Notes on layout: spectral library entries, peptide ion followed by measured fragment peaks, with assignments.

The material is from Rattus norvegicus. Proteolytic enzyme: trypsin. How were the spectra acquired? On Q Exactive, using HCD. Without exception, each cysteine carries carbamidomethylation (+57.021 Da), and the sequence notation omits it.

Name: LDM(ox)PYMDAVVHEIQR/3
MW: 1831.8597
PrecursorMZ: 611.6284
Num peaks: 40
147.113 363
159.077 630
175.119 227 y1
181.098 359
182.045 288
183.113 146
185.165 129
187.072 200
199.181 152
201.124 191 a2
227.175 150
228.135 153
229.118 341 b2
233.129 389
261.125 232
263.071 129
292.129 608
300.818 164
303.205 411
312.155 133 b3-CH4SO
350.133 272
376.154 205 b3
418.230 267
478.192 205
531.316 298
545.304 185 y4
644.400 601
645.400 778
682.364 482 y5
729.364 167 y12++
743.465 625
744.468 999
781.434 318 y6
854.505 235
855.494 475
871.526 201
872.532 714
1035.588 220
1066.560 225 y9
1197.594 251 y10
Reliability: almost certain, 99%

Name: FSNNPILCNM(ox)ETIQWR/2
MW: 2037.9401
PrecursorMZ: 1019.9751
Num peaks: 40
146.330 275
147.113 333
175.119 737 y1
183.149 366
203.067 303
212.963 331
242.151 290 internal IQ
244.165 297
299.137 229
300.819 266
332.123 280 b3-NH3
358.213 227
361.197 278 y2
389.883 227
442.159 285
463.191 298 b4
489.257 824 y3
511.179 422
543.222 444 b5-NH3
673.332 238 b6
703.394 399 y5
789.390 266
832.428 279 y6
833.417 260
991.486 368
1078.499 314
1093.507 376 y8
1094.525 304
1189.529 537 b10-H2O
1191.566 235
1243.659 315
1253.536 999 y9
1254.520 438
1299.656 249
1302.616 683 y10-CH4SO
1366.608 883 y10
1512.725 326
1576.758 577 y12
1577.733 377
1669.658 333
Reliability: almost certain, 99%

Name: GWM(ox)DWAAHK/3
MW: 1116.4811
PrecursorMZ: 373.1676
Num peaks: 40
143.118 35
147.113 366 y1
153.066 41
157.134 69
159.092 210 imm(W)
166.061 45
170.060 107
175.119 162
183.113 145
187.086 95
199.181 128
201.124 233
209.103 67
216.114 154 a2
217.135 74
227.176 54
229.119 139
244.108 72 b2
245.129 65
246.127 94
251.151 70
259.658 130
260.196 127
266.161 43 y2-H2O
274.187 96
280.141 39 internal AAH
284.171 63 y2
355.070 44
355.210 72 y3
357.065 38
411.181 36
418.264 56
421.254 319
426.246 93 y4
501.281 77
518.308 999
604.342 66
633.334 124
727.349 34 y6
741.399 44
Reliability: almost certain, 98%